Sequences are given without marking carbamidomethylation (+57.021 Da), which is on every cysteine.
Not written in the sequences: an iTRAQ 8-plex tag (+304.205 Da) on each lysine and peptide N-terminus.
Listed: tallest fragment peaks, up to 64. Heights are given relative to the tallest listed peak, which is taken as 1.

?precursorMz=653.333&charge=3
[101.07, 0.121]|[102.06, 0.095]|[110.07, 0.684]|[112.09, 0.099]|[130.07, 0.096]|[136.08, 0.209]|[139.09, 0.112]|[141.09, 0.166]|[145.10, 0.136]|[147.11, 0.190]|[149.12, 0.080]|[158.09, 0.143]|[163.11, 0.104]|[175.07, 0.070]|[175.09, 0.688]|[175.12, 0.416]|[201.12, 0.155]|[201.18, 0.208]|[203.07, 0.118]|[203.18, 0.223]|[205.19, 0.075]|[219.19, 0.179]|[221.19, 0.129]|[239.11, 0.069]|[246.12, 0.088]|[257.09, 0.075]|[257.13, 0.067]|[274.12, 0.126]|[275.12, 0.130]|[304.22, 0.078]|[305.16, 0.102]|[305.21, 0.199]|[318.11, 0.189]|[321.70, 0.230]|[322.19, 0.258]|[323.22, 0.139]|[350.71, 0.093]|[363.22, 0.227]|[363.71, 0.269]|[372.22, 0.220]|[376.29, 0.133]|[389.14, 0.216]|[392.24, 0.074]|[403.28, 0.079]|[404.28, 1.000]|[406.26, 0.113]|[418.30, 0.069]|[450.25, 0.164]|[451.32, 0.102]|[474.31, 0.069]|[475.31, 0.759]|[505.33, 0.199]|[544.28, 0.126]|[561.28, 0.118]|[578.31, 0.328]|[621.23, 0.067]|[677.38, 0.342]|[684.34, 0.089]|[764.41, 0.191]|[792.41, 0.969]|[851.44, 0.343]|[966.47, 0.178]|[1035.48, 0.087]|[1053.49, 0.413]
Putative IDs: {"VAW(ox)DISDSSVQQFR": "75%"}
Peak annotations:
imm. Q 101.07
imm. R-NH3 112.09
y1-NH3 158.09
int(SS) 175.07
y1 175.12
int(IS) 201.12
int(SD) 203.07
int(AW(ox)-CO) 246.12
int(QQ) 257.13
int(AW(ox)) 274.12
y2-NH3 305.16
int(W(ox)D) 318.11
y2 322.19
a1 376.29
int(AW(ox)D) 389.14
b1 404.28
y3 450.25
b2 475.31
y4-NH3 561.28
y4 578.31
b3 677.38
y6 764.41
b4 792.41
y7 851.44
y8 966.47
y9-H2O 1035.48
y9 1053.49

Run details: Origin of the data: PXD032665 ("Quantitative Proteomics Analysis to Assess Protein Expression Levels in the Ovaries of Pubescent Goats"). Species sampled: Capra hircus. Cleaved with trypsin. The measurements were made on Q Exactive HF.